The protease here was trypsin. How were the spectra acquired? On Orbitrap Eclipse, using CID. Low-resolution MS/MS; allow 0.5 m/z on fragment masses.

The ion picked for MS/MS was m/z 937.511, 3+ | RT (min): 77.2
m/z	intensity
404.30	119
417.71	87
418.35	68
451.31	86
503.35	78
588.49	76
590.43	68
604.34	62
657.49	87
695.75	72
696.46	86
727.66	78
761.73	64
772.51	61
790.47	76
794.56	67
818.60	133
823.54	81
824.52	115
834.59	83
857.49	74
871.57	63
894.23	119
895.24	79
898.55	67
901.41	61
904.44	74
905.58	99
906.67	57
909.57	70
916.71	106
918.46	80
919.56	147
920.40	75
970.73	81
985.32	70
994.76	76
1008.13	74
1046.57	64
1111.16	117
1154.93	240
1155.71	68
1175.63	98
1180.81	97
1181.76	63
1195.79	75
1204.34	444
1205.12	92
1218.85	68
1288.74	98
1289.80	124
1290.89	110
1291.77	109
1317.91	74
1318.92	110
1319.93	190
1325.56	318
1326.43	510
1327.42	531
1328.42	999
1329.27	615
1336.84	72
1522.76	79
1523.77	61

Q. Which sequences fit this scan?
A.
1) [TMTpro]-VVSSLQQEIWEEEDLNRK[TMTpro] - 0.99

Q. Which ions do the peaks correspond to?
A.
1204.34: y17 2+
1154.93: y16 2+
818.60: y10 2+
404.30: b1
1111.16: y15 2+
1175.63: b8
1288.74: b9
1180.81: b17 2+
417.71: y4 2+
451.31: y1
834.59: y4
918.46: b6
1522.76: y9
503.35: b2
790.47: b5
1336.84: y8
1046.57: b7
604.34: y7 2+
1523.77: y9 M+1
772.51: b5-H2O